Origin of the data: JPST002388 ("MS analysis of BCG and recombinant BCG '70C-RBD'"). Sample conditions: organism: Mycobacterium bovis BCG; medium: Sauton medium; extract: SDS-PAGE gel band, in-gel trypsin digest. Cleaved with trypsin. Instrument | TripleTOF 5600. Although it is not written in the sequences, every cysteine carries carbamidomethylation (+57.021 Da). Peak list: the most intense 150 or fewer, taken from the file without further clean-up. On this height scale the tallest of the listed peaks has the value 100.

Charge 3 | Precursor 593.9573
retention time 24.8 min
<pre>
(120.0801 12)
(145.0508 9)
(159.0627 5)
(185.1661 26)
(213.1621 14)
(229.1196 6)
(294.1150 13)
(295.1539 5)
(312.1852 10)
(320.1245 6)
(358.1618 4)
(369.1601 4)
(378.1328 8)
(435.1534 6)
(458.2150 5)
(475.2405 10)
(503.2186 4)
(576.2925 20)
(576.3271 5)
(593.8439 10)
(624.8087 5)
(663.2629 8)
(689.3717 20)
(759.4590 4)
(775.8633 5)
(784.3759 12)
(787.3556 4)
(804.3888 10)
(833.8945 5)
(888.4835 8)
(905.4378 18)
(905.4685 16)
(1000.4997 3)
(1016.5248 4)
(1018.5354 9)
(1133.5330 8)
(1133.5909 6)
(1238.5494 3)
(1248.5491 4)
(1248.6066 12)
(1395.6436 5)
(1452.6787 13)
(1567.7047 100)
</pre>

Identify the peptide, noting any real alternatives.
LVDGFDDLTDITYHR 99%

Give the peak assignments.
120.0801 imm. F, 185.1661 a(2), 213.1621 b(2), 229.1196 internal-DL, 295.1539 y(2)-NH3, 320.1245 internal-DGF, 378.1328 internal-FDD, 435.1534 internal-DGFD, 458.2150 y(3)-NH3, 475.2405 y(3), 576.2925 y(4), 624.8087 y(10)++, 689.3717 y(5), 804.3888 y(6), 833.8945 y(14)++, 905.4378 y(7), 1018.5354 y(8), 1248.6066 y(10), 1395.6436 y(11), 1452.6787 y(12), 1567.7047 y(13)

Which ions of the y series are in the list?
y3, y4, y5, y6, y7, y8, y10, y11, y12, y13 and y14.